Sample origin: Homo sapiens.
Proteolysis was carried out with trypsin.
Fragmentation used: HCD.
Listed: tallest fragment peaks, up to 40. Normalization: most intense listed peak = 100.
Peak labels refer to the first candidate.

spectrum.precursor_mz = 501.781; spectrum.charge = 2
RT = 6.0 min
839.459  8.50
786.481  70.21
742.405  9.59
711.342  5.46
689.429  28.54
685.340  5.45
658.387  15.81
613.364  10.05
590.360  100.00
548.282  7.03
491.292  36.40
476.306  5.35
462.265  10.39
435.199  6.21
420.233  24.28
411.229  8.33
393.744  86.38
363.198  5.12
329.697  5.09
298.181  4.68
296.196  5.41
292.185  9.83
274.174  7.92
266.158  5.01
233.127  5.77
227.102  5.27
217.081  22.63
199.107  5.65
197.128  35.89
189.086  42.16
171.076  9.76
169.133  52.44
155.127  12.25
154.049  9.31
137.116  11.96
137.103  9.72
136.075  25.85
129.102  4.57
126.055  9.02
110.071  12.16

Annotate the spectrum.
129.10 -> y1-H2O | 169.13 -> int(PV-CO) | 189.09 -> a2 | 197.13 -> int(PV) | 199.11 -> int(EP-CO) | 217.08 -> b2 | 227.10 -> int(EP) | 296.20 -> int(PVV) | 393.74 -> y7²⁺ | 491.29 -> y4 | 590.36 -> y5 | 689.43 -> y6 | 786.48 -> y7

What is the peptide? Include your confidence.
  SEPVVSTRK [99%]